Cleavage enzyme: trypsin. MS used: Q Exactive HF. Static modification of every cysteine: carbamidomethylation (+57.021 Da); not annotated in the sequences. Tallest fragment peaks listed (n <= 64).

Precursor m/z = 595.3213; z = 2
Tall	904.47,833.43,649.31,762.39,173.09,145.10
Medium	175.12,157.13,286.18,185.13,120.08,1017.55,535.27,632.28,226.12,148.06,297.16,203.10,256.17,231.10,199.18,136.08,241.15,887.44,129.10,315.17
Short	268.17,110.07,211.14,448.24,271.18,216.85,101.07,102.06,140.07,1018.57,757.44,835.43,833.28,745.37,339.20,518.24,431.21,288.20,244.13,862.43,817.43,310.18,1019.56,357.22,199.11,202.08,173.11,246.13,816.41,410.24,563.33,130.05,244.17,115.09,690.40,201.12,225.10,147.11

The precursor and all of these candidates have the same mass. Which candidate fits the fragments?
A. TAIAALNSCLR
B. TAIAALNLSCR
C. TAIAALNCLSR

Option: A; peptide: TAIAALNSCLR.

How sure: 0.99
Annotated peaks: {"a(2)": 145.10, "int. AI-CO": 157.13, "b(2)": 173.09, "y(1)": 175.12, "int. AI": 185.13, "int. NS": 202.08, "int. AIA": 256.17, "b(3)-H2O": 268.17, "y(2)-NH3": 271.18, "b(3)": 286.18, "y(2)": 288.20, "int. LNS-H2O": 297.16, "int. LNS": 315.17, "b(4)-H2O": 339.20, "b(4)": 357.22, "b(5)-H2O": 410.24, "y(3)-NH3": 431.21, "y(3)": 448.24, "y(4)-NH3": 518.24, "y(4)": 535.27, "y(5)-NH3": 632.28, "y(5)": 649.31, "y(6)-NH3": 745.37, "y(6)": 762.39, "y(7)-NH3": 816.41, "y(7)": 833.43, "y(8)-NH3": 887.44, "y(8)": 904.47, "y(9)": 1017.55}